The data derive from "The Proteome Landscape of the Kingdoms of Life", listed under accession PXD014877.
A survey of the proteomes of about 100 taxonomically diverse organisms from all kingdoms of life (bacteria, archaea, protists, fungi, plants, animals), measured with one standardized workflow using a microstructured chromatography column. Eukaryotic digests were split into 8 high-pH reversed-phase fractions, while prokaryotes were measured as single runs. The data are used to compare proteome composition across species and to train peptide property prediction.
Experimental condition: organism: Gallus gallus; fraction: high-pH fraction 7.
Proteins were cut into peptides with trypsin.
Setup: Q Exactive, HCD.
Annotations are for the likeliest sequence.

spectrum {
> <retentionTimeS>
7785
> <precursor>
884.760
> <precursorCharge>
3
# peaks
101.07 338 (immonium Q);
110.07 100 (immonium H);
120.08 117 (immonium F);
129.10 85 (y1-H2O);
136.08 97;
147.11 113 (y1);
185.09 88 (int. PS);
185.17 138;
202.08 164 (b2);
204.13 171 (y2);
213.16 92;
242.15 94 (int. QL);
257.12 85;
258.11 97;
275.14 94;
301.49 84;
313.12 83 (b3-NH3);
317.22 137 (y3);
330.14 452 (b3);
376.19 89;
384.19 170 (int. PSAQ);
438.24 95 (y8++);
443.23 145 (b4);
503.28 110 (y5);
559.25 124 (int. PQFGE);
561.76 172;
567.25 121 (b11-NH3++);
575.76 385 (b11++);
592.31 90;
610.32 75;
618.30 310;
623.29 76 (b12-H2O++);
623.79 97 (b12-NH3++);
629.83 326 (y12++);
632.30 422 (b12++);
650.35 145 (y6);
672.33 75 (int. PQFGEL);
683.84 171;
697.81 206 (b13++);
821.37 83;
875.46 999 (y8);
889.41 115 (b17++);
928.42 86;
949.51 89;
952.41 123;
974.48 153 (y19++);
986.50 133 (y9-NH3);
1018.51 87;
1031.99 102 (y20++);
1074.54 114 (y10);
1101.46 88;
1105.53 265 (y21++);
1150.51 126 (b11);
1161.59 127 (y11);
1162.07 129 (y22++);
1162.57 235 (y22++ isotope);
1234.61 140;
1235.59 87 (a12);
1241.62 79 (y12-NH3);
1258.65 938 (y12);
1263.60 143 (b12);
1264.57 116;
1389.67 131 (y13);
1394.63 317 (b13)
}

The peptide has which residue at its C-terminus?
Lysine [K].

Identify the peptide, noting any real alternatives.
SNQLFN[Deamidated]GHGGHLMPSAQPQFGELGK
Conf.: 0.98
Lower-ranked matches: nothing close

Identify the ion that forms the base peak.
The m/z 875.46 peak is y8, meaning the last 8 residues (PQFGELGK), charge 1+.

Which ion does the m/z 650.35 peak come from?
The ion y6 accounts for m/z 650.35: the last 6 residues (FGELGK), charge 1+.